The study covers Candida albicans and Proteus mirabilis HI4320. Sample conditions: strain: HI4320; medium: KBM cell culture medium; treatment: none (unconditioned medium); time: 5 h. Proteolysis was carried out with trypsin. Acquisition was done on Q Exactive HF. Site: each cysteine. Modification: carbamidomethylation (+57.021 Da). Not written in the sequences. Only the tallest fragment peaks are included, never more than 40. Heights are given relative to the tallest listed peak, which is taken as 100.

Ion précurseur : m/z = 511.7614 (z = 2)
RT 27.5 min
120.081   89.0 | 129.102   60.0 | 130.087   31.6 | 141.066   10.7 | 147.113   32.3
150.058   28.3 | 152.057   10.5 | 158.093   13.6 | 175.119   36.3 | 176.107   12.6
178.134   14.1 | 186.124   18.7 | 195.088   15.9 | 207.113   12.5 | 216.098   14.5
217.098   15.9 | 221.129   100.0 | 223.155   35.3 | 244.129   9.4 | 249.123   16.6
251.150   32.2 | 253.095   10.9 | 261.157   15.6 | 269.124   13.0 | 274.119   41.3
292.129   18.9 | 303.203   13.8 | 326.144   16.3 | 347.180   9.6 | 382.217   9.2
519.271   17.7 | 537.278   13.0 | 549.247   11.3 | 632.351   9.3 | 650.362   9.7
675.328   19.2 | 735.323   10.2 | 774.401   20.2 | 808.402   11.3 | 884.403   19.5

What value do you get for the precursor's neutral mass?
Subtract 1.00728 from the m/z and multiply the result by 2: 1021.508 Da.

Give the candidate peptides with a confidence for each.
* TFVNEEGVK (98%)

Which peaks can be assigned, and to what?
120.081 = immonium F, 129.102 = y1-H2O, 130.087 = y1-NH3, 147.113 = y1, 221.129 = a2, 249.123 = b2, 303.203 = y3, 675.328 = y6, 774.401 = y7

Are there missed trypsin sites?
No missed sites.

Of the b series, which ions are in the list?
b2.